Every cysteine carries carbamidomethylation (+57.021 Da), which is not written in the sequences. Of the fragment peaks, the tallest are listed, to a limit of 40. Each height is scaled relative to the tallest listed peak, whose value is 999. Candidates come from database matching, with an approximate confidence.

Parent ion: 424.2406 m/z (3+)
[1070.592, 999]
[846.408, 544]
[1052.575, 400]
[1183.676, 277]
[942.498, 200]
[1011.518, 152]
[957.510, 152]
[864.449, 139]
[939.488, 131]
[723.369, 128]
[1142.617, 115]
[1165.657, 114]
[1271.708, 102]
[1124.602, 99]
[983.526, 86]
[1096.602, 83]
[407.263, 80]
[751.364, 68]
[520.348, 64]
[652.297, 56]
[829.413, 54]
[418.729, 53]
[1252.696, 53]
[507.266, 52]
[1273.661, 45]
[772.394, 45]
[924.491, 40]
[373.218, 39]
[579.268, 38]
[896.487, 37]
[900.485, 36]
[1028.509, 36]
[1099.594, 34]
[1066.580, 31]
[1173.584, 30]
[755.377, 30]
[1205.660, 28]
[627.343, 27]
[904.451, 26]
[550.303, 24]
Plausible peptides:
  SLLGKDVLFLK with a calcium ion in place of two protons (+37.947 Da); the site is not settled - 90%
Peak annotations:
407.263	y3
520.348	y4
652.297	b6
723.369	a7
751.364	b7
772.394	y6
864.449	b8
900.485	y7
939.488	y8-H2O
957.510	y8
983.526	a9
1011.518	b9
1052.575	y9-H2O
1070.592	y9
1096.602	a10
1124.602	b10
1165.657	y10-H2O
1183.676	y10

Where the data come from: The sample was prepared from Homo sapiens. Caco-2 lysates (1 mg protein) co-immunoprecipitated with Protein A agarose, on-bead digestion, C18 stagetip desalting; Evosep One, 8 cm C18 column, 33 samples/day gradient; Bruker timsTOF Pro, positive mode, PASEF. The sample: strain: Caco-2; material: cells. Enzyme: trypsin. These are deconvoluted peaks, so an ion of higher charge, the precursor included, can appear at its 1+ m/z.